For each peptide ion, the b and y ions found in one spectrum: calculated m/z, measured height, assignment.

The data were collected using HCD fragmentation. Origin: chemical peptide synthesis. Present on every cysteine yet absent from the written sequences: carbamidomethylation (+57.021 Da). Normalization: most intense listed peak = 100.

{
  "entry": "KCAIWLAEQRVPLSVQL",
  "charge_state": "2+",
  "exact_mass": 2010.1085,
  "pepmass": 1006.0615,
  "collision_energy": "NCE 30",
  "MZ": [260.160,289.133,359.229,360.170,446.261,473.254,628.832,656.398,659.333,678.366,726.893,755.466,769.938,772.417,783.435,826.951,843.455,876.485,911.567,940.514,972.497,1039.626,1100.556,1168.668,1239.706,1256.657,1352.790,1355.725,1538.869,1565.862],
  "y": [39,31,9,30,12,76,6,100,46,20,12,12,9,60,49,50,31,83,28,95,19,46,9,47,91,19,57,50,25,4],
  "label": ["y2","b2","y3","b3","y4","b4","b10^2","y6","b5","b11^2","b12^2","y7","y13^2","b6","b13^2","b14^2","b7","b15^2","y8","b16^2","b8","y9","b9","y10","y11","b10","y12","b11","y13","b13"]
}

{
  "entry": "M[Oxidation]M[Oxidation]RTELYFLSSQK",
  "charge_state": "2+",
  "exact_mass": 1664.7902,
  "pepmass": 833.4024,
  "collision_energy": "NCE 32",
  "MZ": [147.113,275.171,362.203,449.235,479.212,552.746,562.320,686.367,709.388,872.451,957.417,1104.485,1217.569,1391.633],
  "y": [37,29,67,100,12,37,27,10,28,10,61,40,31,17],
  "label": ["y1","y2","y3","y4","b7^2","b8^2","y5","y11^2","y6","y7","b7","b8","b9","b11"]
}

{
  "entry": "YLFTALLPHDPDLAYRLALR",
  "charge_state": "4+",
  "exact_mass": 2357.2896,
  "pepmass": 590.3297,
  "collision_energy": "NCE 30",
  "MZ": [175.119,277.155,480.597,488.309,512.948,550.642,588.337,594.348,612.016,645.699,651.862,694.721,720.391,732.416,768.918,825.460,882.002,917.520,968.044,1187.690],
  "y": [3,20,7,9,24,6,3,26,8,11,4,23,6,3,100,14,4,6,2,2],
  "label": ["y1","b2","y12^3","y8^2","y13^3","y14^3","y15^3","y10^2","y16^3","y17^3","y11^2","y18^3","y12^2","y19^3","y13^2","y14^2","y15^2","y16^2","y17^2","y10"]
}

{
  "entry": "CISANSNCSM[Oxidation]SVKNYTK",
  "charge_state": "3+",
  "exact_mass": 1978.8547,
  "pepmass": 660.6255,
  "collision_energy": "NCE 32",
  "MZ": [147.113,248.160,274.122,361.154,411.224,420.235,432.191,525.267,537.268,617.284,653.362,674.305,717.821,752.430,774.843,810.361,839.462,853.877,910.419,986.498,1073.530,1233.560,1347.603,1434.635],
  "y": [12,16,41,17,9,1,1,19,1,4,22,11,24,5,23,17,14,100,5,5,10,6,3,2],
  "label": ["y1","y2","b2","b3","y3","y7^2","b4","y4","y9^2","y10^2","y5","y11^2","y12^2","y6","y13^2","y14^2","y7","y15^2","y16^2","y8","y9","y10","y11","y12"]
}

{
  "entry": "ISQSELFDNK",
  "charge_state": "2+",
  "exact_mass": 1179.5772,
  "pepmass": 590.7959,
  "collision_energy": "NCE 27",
  "MZ": [147.113,201.123,261.156,318.671,329.182,376.183,383.193,416.214,426.709,490.738,523.251,534.254,545.257,636.335,658.341,765.378,805.409,852.410,920.436,980.468,1034.479,1067.500],
  "y": [5,35,33,1,5,30,1,5,1,25,44,16,9,35,4,25,2,100,3,40,1,89],
  "label": ["y1","b2","y2","y5^2","b3","y3","y6^2","b4","y7^2","y8^2","y4","y9^2","b5","y5","b6","y6","b7","y7","b8","y8","b9","y9"]
}

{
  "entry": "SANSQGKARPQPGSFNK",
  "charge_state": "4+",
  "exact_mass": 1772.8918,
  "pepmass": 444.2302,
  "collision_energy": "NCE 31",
  "MZ": [131.081,147.113,159.076,261.156,273.119,325.169,472.257,495.256,499.262,501.267,515.775,539.281,551.294,562.961,563.292,615.341,643.852,649.330,707.881,751.397,757.379,874.442],
  "y": [96,16,28,8,4,4,7,6,4,34,5,100,23,45,44,8,40,13,12,10,2,3],
  "label": ["y2^2","y1","b2","y2","b3","y6^2","y13^3","y4","b10^2","y14^3","y9^2","y15^3","y10^2","y16^3","b11^2","y11^2","y12^2","y6","y13^2","y14^2","b15^2","y8"]
}

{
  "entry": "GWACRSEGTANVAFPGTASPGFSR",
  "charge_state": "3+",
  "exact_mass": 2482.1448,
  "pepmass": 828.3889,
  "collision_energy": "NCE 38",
  "MZ": [175.119,244.108,315.145,563.294,645.288,650.326,721.363,822.410,847.352,879.432,976.485,1076.458,1123.553,1190.501,1194.590],
  "y": [36,10,10,31,12,27,17,14,15,32,100,10,17,21,18],
  "label": ["y1","b2","b3","y5","b12^2","y6","y7","y8","b7","y9","y10","b10","y11","b11","y12"]
}

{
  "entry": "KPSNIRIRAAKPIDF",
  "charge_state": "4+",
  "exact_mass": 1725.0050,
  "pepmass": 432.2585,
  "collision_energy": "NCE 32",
  "MZ": [157.097,166.086,226.155,281.113,369.896,394.197,396.240,412.595,433.935,444.946,471.949,482.640,483.304,491.250,500.960,515.806,520.983,533.311,554.341,593.856,618.388,650.398,666.915,750.936],
  "y": [2,61,1,33,4,1,1,2,3,2,1,3,2,2,4,1,2,100,42,2,5,4,1,3],
  "label": ["b3^2","y1","b2","y2","b10^3","y3","y10^3","b11^3","y11^3","b12^3","y12^3","b13^3","b8^2","y4","y13^3","y9^2","b14^3","y14^3","b10^2","y10^2","b11^2","y11^2","b12^2","y13^2"]
}